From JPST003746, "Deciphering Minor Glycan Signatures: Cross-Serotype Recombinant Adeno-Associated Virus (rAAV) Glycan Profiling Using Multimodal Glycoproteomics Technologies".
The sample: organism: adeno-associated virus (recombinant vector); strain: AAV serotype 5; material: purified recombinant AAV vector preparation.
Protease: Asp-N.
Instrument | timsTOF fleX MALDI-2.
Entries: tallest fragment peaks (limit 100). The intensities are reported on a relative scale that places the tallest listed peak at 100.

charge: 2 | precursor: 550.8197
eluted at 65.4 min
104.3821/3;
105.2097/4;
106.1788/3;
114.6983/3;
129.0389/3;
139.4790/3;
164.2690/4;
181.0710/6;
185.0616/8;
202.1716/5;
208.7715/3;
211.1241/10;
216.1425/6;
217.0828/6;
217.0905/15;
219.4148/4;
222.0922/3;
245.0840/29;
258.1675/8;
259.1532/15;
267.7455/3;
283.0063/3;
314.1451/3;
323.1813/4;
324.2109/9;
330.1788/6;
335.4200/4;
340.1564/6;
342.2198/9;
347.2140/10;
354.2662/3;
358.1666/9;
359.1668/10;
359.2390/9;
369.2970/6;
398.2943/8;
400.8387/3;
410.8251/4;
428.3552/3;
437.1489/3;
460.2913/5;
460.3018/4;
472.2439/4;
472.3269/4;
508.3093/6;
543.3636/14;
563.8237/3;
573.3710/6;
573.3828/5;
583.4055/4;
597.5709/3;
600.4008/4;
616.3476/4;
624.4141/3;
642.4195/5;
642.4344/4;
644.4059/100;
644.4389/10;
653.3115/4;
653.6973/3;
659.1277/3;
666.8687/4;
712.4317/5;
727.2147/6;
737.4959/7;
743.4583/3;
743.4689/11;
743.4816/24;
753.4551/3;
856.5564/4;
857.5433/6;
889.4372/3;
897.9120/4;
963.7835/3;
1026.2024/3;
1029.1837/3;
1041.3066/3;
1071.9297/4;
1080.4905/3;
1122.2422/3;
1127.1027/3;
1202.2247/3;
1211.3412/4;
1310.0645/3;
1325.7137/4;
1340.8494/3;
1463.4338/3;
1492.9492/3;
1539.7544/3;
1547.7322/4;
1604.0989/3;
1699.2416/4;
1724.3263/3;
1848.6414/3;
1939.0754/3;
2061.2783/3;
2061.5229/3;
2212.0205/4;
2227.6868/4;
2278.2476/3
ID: DELVAIIART
How sure: 0.99
Other candidates: nothing close
Elemental formula: C48H85N13O16 | Theoretical neutral mass: 1099.6237 Da | Error: +1.0 ppm | Bond coverage: 5 of 9 | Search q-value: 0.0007 | Measured neutral mass: 1099.625 Da
Fragment annotation:
m/z 217.08: a2
m/z 330.18: y3-NH3
m/z 340.16: b3-H2O
m/z 358.17: b3
m/z 460.29: y4
m/z 573.37: y5
m/z 644.41: y6
m/z 743.48: y7
m/z 856.56: y8